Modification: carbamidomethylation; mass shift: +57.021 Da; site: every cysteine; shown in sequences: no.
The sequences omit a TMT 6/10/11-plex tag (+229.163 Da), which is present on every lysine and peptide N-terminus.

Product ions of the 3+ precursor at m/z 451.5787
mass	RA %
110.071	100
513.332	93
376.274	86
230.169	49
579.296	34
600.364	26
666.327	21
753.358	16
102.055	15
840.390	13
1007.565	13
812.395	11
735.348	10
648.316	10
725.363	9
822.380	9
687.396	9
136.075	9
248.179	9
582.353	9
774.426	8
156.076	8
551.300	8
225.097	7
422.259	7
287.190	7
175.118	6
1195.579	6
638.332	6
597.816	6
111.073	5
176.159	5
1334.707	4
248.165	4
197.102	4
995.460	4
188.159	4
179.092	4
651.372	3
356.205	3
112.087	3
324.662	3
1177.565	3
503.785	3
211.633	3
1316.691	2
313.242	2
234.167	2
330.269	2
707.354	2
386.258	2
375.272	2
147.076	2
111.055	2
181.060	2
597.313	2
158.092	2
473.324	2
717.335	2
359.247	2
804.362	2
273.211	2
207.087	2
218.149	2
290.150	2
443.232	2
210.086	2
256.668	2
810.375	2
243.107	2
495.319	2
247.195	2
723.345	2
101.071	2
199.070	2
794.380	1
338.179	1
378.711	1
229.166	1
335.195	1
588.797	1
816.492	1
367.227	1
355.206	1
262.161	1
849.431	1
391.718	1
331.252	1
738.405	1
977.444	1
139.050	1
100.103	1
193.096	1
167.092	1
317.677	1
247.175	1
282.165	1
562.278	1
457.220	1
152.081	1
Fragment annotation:
- y1, 376.274
- y2, 513.332
- y3, 600.364
- y4, 687.396
- y5, 774.426
- b1, 287.190
- b3, 579.296
- b4, 666.327
- b5, 753.358
- b6, 840.390
- b7, 977.444
- y1-NH3, 359.247
- y2-H2O, 495.319
- y3-H2O, 582.353
- y4-H2O²⁺, 335.195
- y5-H2O²⁺, 378.711
- y6-H2O²⁺, 443.232
- b4-H2O, 648.316
- b5-H2O, 735.348
- b6-H2O, 822.380
- a2, 422.259
- a3, 551.300
- a4, 638.332
- a5, 725.363
- a6, 812.395
- int SH-CO, 197.102
- int SH-H2O, 207.087
- int SH, 225.097
- immonium E, 102.055
- immonium H, 110.071
- immonium Y, 136.075
- intact tag, 230.169
- immonium H 13C, 111.073
Suggested sequence: GYESSSHK
Probability correct: 0.99
Mass error: +0.4 ppm
Matched intensity: 78%
Bonds covered: 6 of 7
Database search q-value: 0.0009

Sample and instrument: This one is from Nematostella vectensis. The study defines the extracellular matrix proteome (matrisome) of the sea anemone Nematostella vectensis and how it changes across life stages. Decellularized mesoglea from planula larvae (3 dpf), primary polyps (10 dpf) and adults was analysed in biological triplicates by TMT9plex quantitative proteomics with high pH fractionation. Experimental condition: material: decellularized mesoglea (extracellular matrix). Proteins were proteolysed with trypsin. Instrument for these spectra: Q Exactive.